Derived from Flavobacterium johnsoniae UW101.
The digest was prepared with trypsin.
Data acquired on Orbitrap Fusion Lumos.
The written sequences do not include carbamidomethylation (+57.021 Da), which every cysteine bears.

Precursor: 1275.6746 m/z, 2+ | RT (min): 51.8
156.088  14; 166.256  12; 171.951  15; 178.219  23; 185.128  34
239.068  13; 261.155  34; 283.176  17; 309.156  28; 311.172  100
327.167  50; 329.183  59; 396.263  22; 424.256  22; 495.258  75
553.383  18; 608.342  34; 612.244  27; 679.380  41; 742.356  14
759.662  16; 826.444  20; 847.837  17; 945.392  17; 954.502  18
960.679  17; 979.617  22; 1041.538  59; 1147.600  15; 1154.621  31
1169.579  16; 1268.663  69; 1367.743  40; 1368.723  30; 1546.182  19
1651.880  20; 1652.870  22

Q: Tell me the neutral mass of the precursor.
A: With 1.00728 as the proton mass, (m/z − 1.00728) × 2 = 2549.335 Da.

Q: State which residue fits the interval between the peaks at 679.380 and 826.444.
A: The residue mass of phenylalanine (F) is 147.068, which matches the gap of 147.064.

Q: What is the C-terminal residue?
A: Lysine, i.e. K.

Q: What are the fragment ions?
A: y2 261.155, y4 495.258, y5 608.342, y6 679.380, y7 826.444, y8 954.502, y9 1041.538, y10 1154.621, y11 1268.663, y12 1367.743, y15 1651.880, b2 185.128, b4 329.183, b4-H2O 311.172, b5-H2O 424.256, internal PTQ-H2O 309.156, internal PTQ 327.167, y15 isotope 1652.870

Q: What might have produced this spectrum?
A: LAGSIPTQMGNLVNLSQFALSFNK (almost certain, 99%)

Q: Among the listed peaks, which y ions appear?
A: y2, y4, y5, y6, y7, y8, y9, y10, y11, y12 and y15.

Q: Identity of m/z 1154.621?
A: The ion observed at m/z 1154.621 is y10. It represents the last 10 residues (LSQFALSFNK), charge 1+.

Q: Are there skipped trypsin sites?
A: Zero.

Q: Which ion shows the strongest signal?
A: m/z 311.172 is b4-H2O: the first 4 residues (LAGS), charge 1+ after loss of water.